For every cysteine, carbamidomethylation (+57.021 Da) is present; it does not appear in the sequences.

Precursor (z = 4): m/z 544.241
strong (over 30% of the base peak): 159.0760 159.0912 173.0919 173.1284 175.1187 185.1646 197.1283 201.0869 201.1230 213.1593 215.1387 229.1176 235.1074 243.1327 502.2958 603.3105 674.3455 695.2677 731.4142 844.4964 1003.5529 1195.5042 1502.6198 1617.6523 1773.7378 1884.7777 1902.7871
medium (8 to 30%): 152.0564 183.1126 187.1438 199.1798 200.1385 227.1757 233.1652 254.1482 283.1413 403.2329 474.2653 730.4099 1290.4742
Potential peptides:
* ISAEGVDIVLDCLCGDNTGK and a calcium ion in place of two protons (+37.947 Da), position not fixed by the fragments (confidence 0.40)
Precursor neutral mass: 2172.935 Da
Annotation: a(2)+ 173.1284; b(2)-H2O+ 183.1126; b(2)+ 201.1230; b(3)-H2O+ 254.1482; y(12)++ 695.2677; y(11)+ 1290.4742; y(13)+ 1502.6198; y(14)+ 1617.6523; y(16)+ 1773.7378; y(17)-H2O+ 1884.7777; y(17)+ 1902.7871

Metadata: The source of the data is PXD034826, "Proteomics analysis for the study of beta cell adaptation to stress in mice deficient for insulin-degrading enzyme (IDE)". In terms of species, the sample is from Mus musculus. Experimental condition: strain: NOD; material: pancreatic islets. Cleaved with trypsin. The mass spectrometer was timsTOF. Fragment m/z values are singly charged equivalents where a charge could be assigned, and as recorded otherwise.